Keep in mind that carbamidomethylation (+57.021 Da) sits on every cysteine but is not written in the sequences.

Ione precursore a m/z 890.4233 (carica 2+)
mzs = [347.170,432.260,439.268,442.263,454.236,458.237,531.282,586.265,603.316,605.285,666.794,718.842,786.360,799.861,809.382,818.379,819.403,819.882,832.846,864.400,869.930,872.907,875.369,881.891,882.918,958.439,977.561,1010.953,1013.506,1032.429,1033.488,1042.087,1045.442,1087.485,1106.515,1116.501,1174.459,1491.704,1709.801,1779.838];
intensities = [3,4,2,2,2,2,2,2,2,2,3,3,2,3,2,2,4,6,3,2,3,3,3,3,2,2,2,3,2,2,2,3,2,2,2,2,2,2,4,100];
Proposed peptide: AAFGLSEAGFNTACLTK, carrying a sodium ion in place of a proton (+21.982 Da) at an undetermined site, very weak, 35%
Assigned peaks:
347.170  b4
1087.485  b11
881.891  p-NH3++
1779.838  p

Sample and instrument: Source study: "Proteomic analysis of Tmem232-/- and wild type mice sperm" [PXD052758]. The sample under study is from Mus musculus. Conditions of this sample: material: sperm from caudal epididymis; time: 8 weeks old; multiplexed genotypes: Tmem232 knockout and wild type. Digestion protease: trypsin. Instrument used: timsTOF Pro. Processing: isotope clusters collapsed and converted to charge 1; other peaks left as measured.